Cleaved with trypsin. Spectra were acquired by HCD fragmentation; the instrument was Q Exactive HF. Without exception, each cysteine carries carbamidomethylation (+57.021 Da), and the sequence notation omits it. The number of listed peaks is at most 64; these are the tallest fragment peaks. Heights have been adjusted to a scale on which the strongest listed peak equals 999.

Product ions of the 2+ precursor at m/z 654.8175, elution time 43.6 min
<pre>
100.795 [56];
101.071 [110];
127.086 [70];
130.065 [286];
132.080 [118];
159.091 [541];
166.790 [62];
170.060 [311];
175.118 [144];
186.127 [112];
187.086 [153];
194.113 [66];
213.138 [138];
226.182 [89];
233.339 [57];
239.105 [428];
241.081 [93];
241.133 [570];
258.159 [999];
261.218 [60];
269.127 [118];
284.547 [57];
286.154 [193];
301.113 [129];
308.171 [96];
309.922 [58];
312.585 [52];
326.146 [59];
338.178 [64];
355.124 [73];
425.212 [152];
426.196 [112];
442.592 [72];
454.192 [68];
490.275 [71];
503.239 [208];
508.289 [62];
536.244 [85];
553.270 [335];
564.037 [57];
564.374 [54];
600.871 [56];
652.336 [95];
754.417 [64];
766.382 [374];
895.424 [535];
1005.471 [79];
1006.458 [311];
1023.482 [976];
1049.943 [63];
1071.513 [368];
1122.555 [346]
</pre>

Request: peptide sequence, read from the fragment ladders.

Neutral precursor mass: 1307.620 Da, from m/z 654.8175 at charge 2+.

y series from the C-terminal end, starting value H2O + H+ (19.018):
y1 175.118: +156.100 = R
y2 338.178: +163.060 = Y
y3 425.212: +87.034 = S
y4 553.270: +128.058 = Q
y5 652.336: +99.066 = V
y6 766.382: +114.046 = N
y7 895.424: +129.042 = E
y8 1023.482: +128.058 = Q
y9 1122.555: +99.073 = V
From the final y ion to the full peptide (MH+): 186.07 = W

The spectrum is assigned to WVQENVQSYR, calculated mass 1307.626 Da.

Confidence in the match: very high, 99%
Explained peaks:
a2	258.159
y8	1023.482
W immonium	159.091
y7	895.424
y6	766.382
y9	1122.555
y4	553.270
y8-NH3	1006.458
y8-H2O++	503.239
b2	286.154
y3	425.212
y1	175.118
Q immonium	101.071
y5	652.336
y4-NH3	536.244
y8-H2O	1005.471
y2	338.178